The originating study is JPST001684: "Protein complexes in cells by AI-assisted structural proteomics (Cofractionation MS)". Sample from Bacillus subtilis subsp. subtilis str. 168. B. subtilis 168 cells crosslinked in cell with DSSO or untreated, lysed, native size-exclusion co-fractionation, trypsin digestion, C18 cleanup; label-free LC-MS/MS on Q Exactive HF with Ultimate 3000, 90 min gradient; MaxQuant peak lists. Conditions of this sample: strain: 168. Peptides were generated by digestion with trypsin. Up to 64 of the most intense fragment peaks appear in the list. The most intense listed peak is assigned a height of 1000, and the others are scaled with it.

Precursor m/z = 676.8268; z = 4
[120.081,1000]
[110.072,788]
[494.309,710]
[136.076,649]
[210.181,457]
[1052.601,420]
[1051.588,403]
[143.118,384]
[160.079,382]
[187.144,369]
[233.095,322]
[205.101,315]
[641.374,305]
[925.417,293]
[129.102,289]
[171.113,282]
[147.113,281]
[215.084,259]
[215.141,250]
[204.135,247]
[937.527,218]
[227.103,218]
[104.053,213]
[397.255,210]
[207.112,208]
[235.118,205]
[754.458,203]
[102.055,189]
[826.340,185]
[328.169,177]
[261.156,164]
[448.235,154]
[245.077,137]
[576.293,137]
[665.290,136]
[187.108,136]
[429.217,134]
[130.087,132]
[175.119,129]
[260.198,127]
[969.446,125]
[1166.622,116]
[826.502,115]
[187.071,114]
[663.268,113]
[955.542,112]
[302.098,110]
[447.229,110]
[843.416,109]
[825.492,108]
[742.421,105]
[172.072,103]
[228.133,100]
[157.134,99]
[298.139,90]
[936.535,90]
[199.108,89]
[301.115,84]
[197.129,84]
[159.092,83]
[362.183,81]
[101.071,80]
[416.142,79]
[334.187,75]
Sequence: [Gln->pyro-Glu]-QLHDEGYVFTHAPVHFYSIFEGK
Reliability: 90%
Not ruled out: none found
PTMs: cyclisation to pyroglutamate on the N-terminus; Chemical formula: C129H174N30O35; Calculated monoisotopic mass: 2703.2758 Da; Precursor error: +0.9 ppm; Explained intensity: 36%; From protein: Uncharacterized protein YwfO (ywfO, P39651); Protein positions: 254-276; Taxon: Bacillus subtilis; Order taken from the database: Q1-H3, D4-G6, F9-F16, Y17-E21
Fragment matches:
m/z 101.071: imm(Q)
m/z 102.055: imm(E)
m/z 110.072: imm(H)
m/z 120.081: imm(F)
m/z 129.102: y1-H2O
m/z 130.087: y1-NH3
m/z 136.076: imm(Y)
m/z 147.113: y1
m/z 187.108: y2-NH3
m/z 197.129: a2
m/z 204.135: y2
m/z 207.112: b2-H2O
m/z 302.098: int DEG
m/z 334.187: a3
m/z 362.183: b3
m/z 663.268: b6
m/z 826.340: b7
m/z 843.416: y7
m/z 925.417: b8